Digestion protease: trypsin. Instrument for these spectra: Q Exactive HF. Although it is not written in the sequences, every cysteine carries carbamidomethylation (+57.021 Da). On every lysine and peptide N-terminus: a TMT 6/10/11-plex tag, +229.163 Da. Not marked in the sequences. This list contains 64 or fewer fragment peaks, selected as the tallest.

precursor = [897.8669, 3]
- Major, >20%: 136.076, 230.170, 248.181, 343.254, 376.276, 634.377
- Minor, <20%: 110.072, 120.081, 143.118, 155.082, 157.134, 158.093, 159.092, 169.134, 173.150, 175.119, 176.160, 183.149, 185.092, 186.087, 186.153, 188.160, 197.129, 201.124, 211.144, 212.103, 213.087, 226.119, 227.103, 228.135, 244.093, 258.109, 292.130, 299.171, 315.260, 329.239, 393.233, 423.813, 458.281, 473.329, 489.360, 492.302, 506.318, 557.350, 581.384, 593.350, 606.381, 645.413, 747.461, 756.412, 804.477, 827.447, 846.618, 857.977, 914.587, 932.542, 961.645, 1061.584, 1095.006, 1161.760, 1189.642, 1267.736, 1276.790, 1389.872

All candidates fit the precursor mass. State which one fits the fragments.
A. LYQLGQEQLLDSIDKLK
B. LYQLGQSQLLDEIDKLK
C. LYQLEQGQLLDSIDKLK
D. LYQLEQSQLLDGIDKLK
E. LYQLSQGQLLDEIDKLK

Answer: A, LYQLGQEQLLDSIDKLK. b and y ions matched: 17 for A, 11 for B, 15 for C, 9 for D and 9 for E.

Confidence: near certain, 99%
Interpreted peaks: 136.08 [immonium Y], 230.17 [whole tag], 299.17 [int. QLG], 315.26 [a1], 343.25 [b1], 376.28 [y1], 423.81 [y3^2], 489.36 [y2], 506.32 [b2], 581.38 [y6^2], 606.38 [a3], 634.38 [b3], 747.46 [b4], 804.48 [b5], 846.62 [y3], 932.54 [b6], 961.65 [y4], 1061.58 [b7], 1161.76 [y6], 1189.64 [b8], 1276.79 [y7], 1389.87 [y8]